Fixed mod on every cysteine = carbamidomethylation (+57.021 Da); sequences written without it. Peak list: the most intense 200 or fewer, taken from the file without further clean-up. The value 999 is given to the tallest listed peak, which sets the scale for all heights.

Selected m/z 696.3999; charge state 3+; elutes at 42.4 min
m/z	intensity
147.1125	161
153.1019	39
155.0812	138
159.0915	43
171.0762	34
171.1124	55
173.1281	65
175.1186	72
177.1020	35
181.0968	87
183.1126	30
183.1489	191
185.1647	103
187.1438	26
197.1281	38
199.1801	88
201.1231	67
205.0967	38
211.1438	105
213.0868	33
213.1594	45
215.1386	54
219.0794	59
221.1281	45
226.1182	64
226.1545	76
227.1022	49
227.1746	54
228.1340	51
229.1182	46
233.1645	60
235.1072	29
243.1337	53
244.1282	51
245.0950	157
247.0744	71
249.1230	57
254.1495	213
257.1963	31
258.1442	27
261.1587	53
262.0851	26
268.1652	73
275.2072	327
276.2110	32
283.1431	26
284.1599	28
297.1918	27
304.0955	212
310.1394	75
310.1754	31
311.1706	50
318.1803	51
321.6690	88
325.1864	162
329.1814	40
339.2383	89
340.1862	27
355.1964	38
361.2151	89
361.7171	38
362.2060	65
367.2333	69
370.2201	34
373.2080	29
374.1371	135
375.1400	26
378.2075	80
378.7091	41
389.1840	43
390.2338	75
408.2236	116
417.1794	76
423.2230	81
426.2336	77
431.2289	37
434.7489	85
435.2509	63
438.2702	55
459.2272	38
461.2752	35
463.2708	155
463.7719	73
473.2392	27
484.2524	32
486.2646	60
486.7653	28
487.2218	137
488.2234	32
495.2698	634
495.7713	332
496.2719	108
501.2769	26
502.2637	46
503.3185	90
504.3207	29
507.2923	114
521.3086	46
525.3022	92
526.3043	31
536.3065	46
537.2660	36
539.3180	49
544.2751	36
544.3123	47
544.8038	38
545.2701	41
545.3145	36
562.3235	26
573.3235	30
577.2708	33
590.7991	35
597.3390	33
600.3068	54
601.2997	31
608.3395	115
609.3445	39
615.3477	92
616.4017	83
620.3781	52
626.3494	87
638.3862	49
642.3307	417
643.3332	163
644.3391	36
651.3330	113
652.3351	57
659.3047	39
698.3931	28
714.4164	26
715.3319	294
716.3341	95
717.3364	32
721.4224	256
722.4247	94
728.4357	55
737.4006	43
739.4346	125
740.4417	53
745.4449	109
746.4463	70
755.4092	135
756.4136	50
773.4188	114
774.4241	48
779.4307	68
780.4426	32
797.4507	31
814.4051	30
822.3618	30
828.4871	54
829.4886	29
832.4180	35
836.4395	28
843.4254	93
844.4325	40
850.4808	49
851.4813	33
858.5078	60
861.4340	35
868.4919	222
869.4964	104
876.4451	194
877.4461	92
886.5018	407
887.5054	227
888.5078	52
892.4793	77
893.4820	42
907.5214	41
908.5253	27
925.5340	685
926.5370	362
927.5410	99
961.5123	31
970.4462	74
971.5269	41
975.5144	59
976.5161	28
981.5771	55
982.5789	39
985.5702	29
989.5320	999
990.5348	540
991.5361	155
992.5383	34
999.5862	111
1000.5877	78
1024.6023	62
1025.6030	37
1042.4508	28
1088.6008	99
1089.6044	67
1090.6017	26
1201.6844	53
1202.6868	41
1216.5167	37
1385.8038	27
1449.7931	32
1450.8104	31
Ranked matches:
1. LPGVATVTFLVPM(+15.99)ELLDKK - very likely
Formula: C97H163N21O27S | Theoretical neutral mass: 2086.1748 Da | Matched intensity: 60% | Cleavages seen: 17 of 18 | Protein: Acetamidase/formamidase (COPRO5265_0613, B5Y871) | Position in protein: 405-423 | Precursor neutral mass: 2086.178 Da | Order not shown by the fragments: L1-P2
Fragment ions:
* 147.1125 = y1
* 183.1489 = a2
* 211.1438 = b2
* 228.1340 = internal GVA
* 254.1495 = internal PGV
* 257.1963 = y2-H2O
* 268.1652 = b3
* 275.2072 = y2
* 276.2110 = y2+i
* 325.1864 = internal PGVA
* 329.1814 = internal GVAT
* 339.2383 = a4
* 362.2060 = internal TFL
* 367.2333 = b4
* 373.2080 = y3-NH3
* 374.1371 = internal PM(+15.99)E
* 375.1400 = internal PM(+15.99)E+i
* 390.2338 = y3
* 426.2336 = internal PGVAT
* 438.2702 = b5
* 461.2752 = internal VTFL
* 463.2708 = y8-CH4SO²⁺
* 463.7719 = y8-CH4SO²⁺+i
* 486.2646 = y8-H2O²⁺
* 486.7653 = y8-H2O²⁺+i
* 487.2218 = internal PM(+15.99)EL
* 488.2234 = internal PM(+15.99)EL+i
* 495.2698 = y8²⁺
* 495.7713 = y8²⁺+i
* 496.2719 = y8²⁺+2i
* 503.3185 = y4
* 504.3207 = y4+i
* 521.3086 = b6-H2O
* 525.3022 = internal PGVATV
* 526.3043 = internal PGVATV+i
* 539.3180 = b6
* 544.8038 = y9²⁺
* 600.3068 = internal PM(+15.99)ELL
* 616.4017 = y5
* 620.3781 = b7-H2O
* 626.3494 = y17³⁺
* 638.3862 = b7
* 715.3319 = internal PM(+15.99)ELLD
* 716.3341 = internal PM(+15.99)ELLD+i
* 717.3364 = internal PM(+15.99)ELLD+2i
* 721.4224 = b8-H2O
* 722.4247 = b8-H2O+i
* 739.4346 = b8
* 740.4417 = b8+i
* 745.4449 = y6
* 746.4463 = y6+i
* 828.4871 = y7-CH4SO
* 829.4886 = y7-CH4SO+i
* 858.5078 = a9
* 868.4919 = b9-H2O
* 869.4964 = b9-H2O+i
* 886.5018 = b9
* 887.5054 = b9+i
* 888.5078 = b9+2i
* 892.4793 = y7
* 893.4820 = y7+i
* 925.5340 = y8-CH4SO
* 926.5370 = y8-CH4SO+i
* 927.5410 = y8-CH4SO+2i
* 971.5269 = y8-H2O
* 981.5771 = b10-H2O
* 982.5789 = b10-H2O+i
* 989.5320 = y8
* 990.5348 = y8+i
* 991.5361 = y8+2i
* 992.5383 = y8+3i
* 999.5862 = b10
* 1000.5877 = b10+i
* 1024.6023 = y9-CH4SO
* 1025.6030 = y9-CH4SO+i
* 1088.6008 = y9
* 1089.6044 = y9+i
* 1090.6017 = y9+2i
* 1201.6844 = y10
* 1202.6868 = y10+i
* 1385.8038 = y12-CH4SO
* 1449.7931 = y12
Probable second peptide in the scan: DMGLVPEIFNEK (2+), giving b2 247.0744, b3 304.0955, b4 417.1794, y4 537.2660, y7 876.4451, y8 975.5144

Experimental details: Sample conditions: organism: SEM1b microbial consortium (Ruminiclostridium thermocellum, Coprothermobacter proteolyticus, Methanothermobacter thermautotrophicus and others); material: cells from culture; medium: spruce cellulose medium; time: 18 h. Digest: trypsin. The fragmentation method was HCD, and the measurements were made on Q Exactive.